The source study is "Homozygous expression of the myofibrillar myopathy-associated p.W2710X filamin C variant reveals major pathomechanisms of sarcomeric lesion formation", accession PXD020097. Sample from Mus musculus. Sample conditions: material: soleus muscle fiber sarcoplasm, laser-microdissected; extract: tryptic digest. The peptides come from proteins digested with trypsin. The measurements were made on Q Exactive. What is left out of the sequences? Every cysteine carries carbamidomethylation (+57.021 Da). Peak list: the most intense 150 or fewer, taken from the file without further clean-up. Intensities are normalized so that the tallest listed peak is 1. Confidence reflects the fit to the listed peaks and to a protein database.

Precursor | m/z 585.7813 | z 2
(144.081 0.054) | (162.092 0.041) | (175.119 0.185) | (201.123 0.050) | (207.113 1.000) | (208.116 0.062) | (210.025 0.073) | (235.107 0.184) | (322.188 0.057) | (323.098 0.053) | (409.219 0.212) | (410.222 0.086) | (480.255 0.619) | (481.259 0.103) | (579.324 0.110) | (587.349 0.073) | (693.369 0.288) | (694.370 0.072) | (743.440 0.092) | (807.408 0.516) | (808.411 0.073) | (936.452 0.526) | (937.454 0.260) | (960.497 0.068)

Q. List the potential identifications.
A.
  SFENNVASFR 99%

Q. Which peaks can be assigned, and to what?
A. a2 at 207.11, y4 at 480.26, y8 at 936.45, y7 at 807.41, y6 at 693.37, y8 M+1 at 937.45, y3 at 409.22, y1 at 175.12, b2 at 235.11, y5 at 579.32, y4 M+1 at 481.26, y3 M+1 at 410.22, y7 M+1 at 808.41, y6 M+1 at 694.37, a2 M+1 at 208.12, y2 at 322.19

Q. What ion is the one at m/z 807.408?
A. The ion observed at m/z 807.408 is y7. It represents the last 7 residues (NNVASFR), charge 1+.